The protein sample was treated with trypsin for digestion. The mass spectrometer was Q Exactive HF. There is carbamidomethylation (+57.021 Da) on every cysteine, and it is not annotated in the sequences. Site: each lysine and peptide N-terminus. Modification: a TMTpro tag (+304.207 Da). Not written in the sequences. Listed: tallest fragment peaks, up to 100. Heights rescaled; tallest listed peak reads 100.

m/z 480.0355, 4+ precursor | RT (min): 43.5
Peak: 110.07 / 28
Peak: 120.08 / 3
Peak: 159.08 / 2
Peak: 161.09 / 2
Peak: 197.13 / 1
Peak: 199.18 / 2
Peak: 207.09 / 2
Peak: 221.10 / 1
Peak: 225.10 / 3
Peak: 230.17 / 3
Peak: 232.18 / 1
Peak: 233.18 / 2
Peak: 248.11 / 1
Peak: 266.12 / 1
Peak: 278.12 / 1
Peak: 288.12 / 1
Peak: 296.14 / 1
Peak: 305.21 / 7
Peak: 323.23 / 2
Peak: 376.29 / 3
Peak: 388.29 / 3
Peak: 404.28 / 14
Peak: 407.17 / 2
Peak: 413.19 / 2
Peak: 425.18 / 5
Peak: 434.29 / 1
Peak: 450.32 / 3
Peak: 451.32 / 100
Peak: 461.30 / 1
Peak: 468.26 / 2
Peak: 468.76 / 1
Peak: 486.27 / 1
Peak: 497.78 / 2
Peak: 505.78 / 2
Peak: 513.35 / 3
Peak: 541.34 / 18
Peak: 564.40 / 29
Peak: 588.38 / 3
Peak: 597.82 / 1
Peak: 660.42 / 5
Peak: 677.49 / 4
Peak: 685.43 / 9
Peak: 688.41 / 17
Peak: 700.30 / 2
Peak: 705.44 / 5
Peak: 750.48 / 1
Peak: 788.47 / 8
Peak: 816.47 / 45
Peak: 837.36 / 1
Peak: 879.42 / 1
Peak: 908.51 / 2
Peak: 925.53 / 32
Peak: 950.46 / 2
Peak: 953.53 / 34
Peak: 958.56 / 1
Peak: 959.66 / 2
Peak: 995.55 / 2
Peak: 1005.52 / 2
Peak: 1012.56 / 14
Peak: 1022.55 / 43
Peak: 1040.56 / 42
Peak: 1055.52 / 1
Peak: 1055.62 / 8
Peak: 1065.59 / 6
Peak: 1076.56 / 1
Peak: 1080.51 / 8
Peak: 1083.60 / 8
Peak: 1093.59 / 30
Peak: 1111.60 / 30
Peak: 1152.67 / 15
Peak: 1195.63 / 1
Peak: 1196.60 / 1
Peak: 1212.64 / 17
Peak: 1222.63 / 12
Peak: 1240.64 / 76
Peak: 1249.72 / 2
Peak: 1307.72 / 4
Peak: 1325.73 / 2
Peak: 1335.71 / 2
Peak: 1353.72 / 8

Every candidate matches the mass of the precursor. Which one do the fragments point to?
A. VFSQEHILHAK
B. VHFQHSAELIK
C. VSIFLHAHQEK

Answer: B, VHFQHSAELIK.

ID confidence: 0.99
Fragment annotation:
  451.32 y1+
  564.40 y2+
  677.49 y3+
  404.28 b1+
  541.34 b2+
  688.41 b3+
  816.47 b4+
  953.53 b5+
  1040.56 b6+
  1111.60 b7+
  1240.64 b8+
  1353.72 b9+
  434.29 y1-NH3+
  468.26 b5-H2O++
  468.76 b5-NH3++
  1022.55 b6-H2O+
  1093.59 b7-H2O+
  1222.63 b8-H2O+
  1335.71 b9-H2O+
  376.29 a1+
  513.35 a2+
  660.42 a3+
  788.47 a4+
  925.53 a5+
  1012.56 a6+
  1083.60 a7+
  1212.64 a8+
  1325.73 a9+
  159.08 internal SA
  207.09 internal HS-H2O
  225.10 internal HS
  266.12 internal QH
  278.12 internal HSA-H2O
  288.12 internal SAE
  296.14 internal HSA
  413.19 internal HFQ
  425.18 internal HSAE
  110.07 Imm-H
  120.08 Imm-F
  305.21 cleaved tag